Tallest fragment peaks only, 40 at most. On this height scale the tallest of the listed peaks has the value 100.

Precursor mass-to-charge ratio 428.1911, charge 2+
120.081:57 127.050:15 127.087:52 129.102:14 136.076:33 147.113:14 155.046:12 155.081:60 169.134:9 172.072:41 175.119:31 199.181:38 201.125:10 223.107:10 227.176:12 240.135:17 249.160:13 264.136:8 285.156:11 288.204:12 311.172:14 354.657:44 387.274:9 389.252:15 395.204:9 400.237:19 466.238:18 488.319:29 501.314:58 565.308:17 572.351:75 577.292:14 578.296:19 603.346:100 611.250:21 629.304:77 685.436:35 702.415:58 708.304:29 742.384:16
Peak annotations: [(120.081, "F immonium"), (129.102, "y1-H2O"), (147.113, "y1"), (354.657, "y6++"), (611.250, "y5"), (708.304, "y6")]
Call: FPMDSMK
Posterior probability: 50%

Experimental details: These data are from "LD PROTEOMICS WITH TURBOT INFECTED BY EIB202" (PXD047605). The sample was sourced from Scophthalmus maximus. Turbot were injected intraperitoneally with PBS, live Edwardsiella piscicida EIB202, or inactivated EIB202 to test how immune stimulation changes the liver lipid droplet proteome. Liver lipid droplets were isolated 48 hours after injection and analysed by label-free quantitative proteomics. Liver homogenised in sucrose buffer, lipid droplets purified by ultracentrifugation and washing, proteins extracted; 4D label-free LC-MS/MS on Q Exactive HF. Sample conditions: material: liver lipid droplets; time: 48 hours post-injection; treatment: PBS injection (control). Digestion of the proteins employed trypsin. Note that the data were acquired on Q Exactive HF with HCD fragmentation.